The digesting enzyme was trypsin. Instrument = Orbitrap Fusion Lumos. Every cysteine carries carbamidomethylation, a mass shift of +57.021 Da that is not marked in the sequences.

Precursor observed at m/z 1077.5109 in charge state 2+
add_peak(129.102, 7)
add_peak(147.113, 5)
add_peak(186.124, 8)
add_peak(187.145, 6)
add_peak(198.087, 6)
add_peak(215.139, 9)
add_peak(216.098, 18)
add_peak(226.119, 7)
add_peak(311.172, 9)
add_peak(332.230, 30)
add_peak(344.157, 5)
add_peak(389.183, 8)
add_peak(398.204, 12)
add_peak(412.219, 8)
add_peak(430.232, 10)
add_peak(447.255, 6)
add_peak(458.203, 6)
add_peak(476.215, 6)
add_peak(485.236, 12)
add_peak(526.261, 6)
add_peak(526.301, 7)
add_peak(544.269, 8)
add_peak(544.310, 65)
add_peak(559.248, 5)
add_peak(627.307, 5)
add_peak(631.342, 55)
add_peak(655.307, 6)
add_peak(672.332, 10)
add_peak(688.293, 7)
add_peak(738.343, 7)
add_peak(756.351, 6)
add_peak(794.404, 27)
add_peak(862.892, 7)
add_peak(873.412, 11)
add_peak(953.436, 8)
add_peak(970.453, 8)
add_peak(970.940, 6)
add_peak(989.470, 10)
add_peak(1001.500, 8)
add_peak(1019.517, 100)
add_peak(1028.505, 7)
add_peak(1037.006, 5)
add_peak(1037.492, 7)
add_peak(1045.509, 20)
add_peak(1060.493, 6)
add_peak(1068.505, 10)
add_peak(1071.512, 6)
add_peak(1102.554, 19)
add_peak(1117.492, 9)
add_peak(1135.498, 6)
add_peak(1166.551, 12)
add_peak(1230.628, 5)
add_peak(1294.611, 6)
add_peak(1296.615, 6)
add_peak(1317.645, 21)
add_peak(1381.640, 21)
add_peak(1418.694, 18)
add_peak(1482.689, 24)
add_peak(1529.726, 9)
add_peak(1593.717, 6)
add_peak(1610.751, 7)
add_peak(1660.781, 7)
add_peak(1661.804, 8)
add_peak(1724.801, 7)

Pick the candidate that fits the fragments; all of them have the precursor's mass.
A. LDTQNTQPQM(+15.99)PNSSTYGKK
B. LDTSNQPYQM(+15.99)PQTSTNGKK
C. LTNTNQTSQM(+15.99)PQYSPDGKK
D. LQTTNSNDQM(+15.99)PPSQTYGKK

Which one? C, LTNTNQTSQM(+15.99)PQYSPDGKK.

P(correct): 99%
Annotated peaks:
129.102  y1-H2O
147.113  y1
186.124  internal-GK
187.145  a2
198.087  internal-TN-H2O
215.139  b2
216.098  internal-TN
226.119  internal-PQ
311.172  b3-H2O
332.230  y3
344.157  internal-TNQ
389.183  internal-PQY
398.204  internal-PDGK
412.219  b4-H2O
430.232  b4
447.255  y4
458.203  internal-NTNQ
476.215  internal-PQYS
526.261  b5-H2O
526.301  y5-H2O
544.269  b5
544.310  y5
631.342  y6
655.307  b6-NH3
672.332  b6
688.293  internal-PQYSPD
756.351  b7-NH3
794.404  y7
862.892  y15^2+
970.453  y17^2+
1001.500  y9-H2O
1019.517  y9
1045.509  parent-CH4SO^2+
1068.505  parent-H2O^2+
1071.512  b10-CH4SO
1102.554  y10-CH4SO
1117.492  b10-H2O
1135.498  b10
1166.551  y10
1294.611  y11
1296.615  b12-CH4SO
1317.645  y12-CH4SO
1381.640  y12
1418.694  y13-CH4SO
1482.689  y13
1610.751  y14
1724.801  y15